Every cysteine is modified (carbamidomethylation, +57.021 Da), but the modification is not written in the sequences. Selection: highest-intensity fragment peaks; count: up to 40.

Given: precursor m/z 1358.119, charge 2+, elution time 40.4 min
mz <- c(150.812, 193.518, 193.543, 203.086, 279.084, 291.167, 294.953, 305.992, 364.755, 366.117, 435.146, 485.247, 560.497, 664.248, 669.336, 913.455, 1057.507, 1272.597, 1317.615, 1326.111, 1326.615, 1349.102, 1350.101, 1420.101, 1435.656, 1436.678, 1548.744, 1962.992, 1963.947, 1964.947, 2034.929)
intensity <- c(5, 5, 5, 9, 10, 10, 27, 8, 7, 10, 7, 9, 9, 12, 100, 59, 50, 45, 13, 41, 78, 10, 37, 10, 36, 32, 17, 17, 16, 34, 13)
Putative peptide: M[Oxidation]MSSASAAGTQQIYSQGSPFPSGHSGK
ID confidence: tentative, 55%
Other possibilities: MM[Oxidation]SSASAAGTQQIYSQGSPFPSGHSGK [speculative, 35%]
Taxon: Homo sapiens; Observed mass: 2714.223 Da
Assignments for the leading candidate: 291.167 y3+ | 485.247 y5+ | 669.336 y7+ | 913.455 y9+ | 1057.507 y11+ | 1272.597 y13+ | 1435.656 y14+ | 1548.744 y15+ | 279.084 b2+ | 366.117 b3+ | 664.248 b7-H2O+ | 1326.111 prec-CH4SO++ | 1349.102 prec-H2O++ | 1326.615 prec-CH4SO++ 13C

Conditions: Organism of origin: Homo sapiens. The sample was digested using trypsin. Frag. method: HCD.